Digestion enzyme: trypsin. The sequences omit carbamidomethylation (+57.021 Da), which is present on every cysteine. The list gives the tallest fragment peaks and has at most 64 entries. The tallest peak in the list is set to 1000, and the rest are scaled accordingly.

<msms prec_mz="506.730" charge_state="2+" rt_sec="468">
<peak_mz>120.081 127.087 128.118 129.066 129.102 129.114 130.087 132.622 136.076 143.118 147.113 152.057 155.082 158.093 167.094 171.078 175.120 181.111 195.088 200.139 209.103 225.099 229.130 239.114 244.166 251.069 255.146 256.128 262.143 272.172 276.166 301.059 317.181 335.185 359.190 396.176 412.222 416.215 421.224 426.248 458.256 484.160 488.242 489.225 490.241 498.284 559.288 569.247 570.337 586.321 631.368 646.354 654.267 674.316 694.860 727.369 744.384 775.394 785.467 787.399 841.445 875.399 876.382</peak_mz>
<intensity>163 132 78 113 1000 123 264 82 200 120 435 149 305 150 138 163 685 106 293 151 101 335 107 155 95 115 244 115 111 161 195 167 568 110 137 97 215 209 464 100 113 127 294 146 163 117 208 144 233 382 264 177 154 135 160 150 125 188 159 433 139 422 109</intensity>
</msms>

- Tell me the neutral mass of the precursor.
  That works out to 1011.445 Da: (m/z − 1.00728) × 2.

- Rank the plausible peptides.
  HGECIGPN(+0.98)K - almost certain

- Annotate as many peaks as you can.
  147.113  y1 +K
262.143  y2 +N(+0.98)
359.190  y3 +P
416.215  y4 +G
875.399  y8
195.088  b2 +HG
484.160  b4 +EC
654.267  b6 +IG
129.102  y1-H2O
130.087  y1-NH3
167.094  a2

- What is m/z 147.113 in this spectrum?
  Ion y1 is the peak at m/z 147.113: the last residue (K), charge 1+.

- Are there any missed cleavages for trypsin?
  There are none.